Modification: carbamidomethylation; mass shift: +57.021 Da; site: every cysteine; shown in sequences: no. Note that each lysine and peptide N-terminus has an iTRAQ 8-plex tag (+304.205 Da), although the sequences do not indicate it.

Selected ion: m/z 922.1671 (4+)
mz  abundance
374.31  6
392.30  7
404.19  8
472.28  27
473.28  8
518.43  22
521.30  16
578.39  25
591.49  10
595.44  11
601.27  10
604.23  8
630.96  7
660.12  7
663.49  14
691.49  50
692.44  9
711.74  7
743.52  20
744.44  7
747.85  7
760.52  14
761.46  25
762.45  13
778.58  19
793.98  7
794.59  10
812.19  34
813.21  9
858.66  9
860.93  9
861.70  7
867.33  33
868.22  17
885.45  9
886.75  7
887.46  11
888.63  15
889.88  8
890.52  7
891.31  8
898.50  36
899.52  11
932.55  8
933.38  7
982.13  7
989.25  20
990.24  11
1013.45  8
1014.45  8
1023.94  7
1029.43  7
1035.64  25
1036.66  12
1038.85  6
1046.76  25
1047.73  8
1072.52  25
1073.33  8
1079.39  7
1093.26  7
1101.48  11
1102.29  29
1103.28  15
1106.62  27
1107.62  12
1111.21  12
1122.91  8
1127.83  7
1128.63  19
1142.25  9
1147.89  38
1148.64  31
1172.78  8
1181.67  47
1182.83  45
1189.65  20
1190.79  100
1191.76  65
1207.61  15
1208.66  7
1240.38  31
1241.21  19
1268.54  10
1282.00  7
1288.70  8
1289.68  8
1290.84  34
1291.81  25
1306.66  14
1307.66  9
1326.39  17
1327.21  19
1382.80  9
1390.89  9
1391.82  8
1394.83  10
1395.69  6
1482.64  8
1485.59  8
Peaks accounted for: y4 (472.28) | y5 +E (601.27) | y6 +C (761.46) | y7 +H (898.50) | y8 +D (1013.45) | y10 +PA (1181.67) | y10++ (591.49) | y11 +S (1268.54) | y13 +GC (1485.59) | y14++ +H (812.19) | y16++ +LQ (932.55) | y17++ +L (989.25) | y18++ +D (1046.76) | y20++ +CQ (1190.79) | y21++ +V (1240.38) | y22++ +T (1290.84) | y23++ +A (1326.39) | y24++ +E (1390.89) | b1 +S (392.30) | b2 +E (521.30) | b3 +G (578.39) | b4 +L (691.49) | b5 +S (778.58) | b7 +QE (1035.64) | b8 +A (1106.62) | b9 +T (1207.61) | b10 +V (1306.66) | b23++ (1394.83) | b28+++ (1147.89) | b5-H2O (760.52) | b6-H2O (888.63) | b9-H2O (1189.65) | a4 (663.49) | b17++ or y19-H2O++ (1101.48) | y4 isotope (473.28) | b4 isotope (692.44) | y6 isotope (762.45) | y7 isotope (899.52) | b7 isotope (1036.66) | b8 isotope (1107.62) | b9 isotope (1208.66) | b10 isotope (1307.66)
Peptide: SEGLSQEATVCQDLLQHGCSPADHCEPEAR (99%)
PTMs: only the fixed ones; Chemical formula: C142[13C]7H237N46[15N]O56S3; Calculated mass: 3684.6510 Da; Protein match: ubiquitinyl hydrolase 1 (Usp36, A0A0G2K033); Neutral mass: 3684.639 Da

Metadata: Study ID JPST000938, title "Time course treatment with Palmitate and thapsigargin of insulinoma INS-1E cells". The sample was sourced from Rattus rattus. The sample: material: INS-1E insulinoma cells; strain: INS-1E. Peptides were produced with trypsin as the protease. Peptides were fragmented with CID and the spectra were recorded on LTQ Orbitrap Velos. The fragment scans are low resolution (about ±0.5 m/z).